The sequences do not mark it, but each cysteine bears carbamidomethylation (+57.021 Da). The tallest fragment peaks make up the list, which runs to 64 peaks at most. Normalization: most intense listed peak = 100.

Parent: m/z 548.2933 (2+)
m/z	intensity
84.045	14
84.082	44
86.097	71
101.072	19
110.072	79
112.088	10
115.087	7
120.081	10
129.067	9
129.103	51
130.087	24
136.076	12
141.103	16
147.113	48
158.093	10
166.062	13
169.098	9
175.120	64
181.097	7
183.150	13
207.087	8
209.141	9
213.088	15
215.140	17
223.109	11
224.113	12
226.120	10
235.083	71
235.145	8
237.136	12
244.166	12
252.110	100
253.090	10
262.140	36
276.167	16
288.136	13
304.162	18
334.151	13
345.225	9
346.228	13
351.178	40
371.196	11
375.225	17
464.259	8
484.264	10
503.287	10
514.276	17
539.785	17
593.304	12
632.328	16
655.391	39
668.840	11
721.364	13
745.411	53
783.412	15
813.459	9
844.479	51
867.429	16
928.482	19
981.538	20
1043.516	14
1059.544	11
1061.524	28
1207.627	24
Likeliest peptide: NHVLEQLDK
Posterior probability: 0.99
Alternative assignments: n/a
Theoretical neutral mass: 1094.5720 Da
Precursor mass error: +0.0 ppm
Observed mass: 1094.572 Da
Stretches of unproven order: none
Annotation: 84.045 = Imm-E-H2O, 84.082 = Imm-K-NH3, 86.097 = Imm-L/I, 101.072 = Imm-Q, 110.072 = Imm-H, 129.103 = y1-H2O, 130.087 = y1-NH3, 147.113 = y1, 209.141 = internal HV-CO, 224.113 = a2, 235.083 = b2-NH3, 237.136 = internal HV, 252.110 = b2, 262.140 = y2, 334.151 = b3-NH3, 351.178 = b3, 371.196 = internal LEQ, 375.225 = y3, 464.259 = b4, 503.287 = y4, 539.785 = p-NH3²⁺, 593.304 = b5, 632.328 = y5, 721.364 = b6, 745.411 = y6, 844.479 = y7, 981.538 = y8

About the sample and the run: Sampled organism(s): Streptomyces rimosus subsp. rimosus. Conditions of this sample: material: cells. Proteolytic enzyme: trypsin. Spectrometer: Q Exactive HF. Charge deconvolution was applied to those fragments whose charge was readable.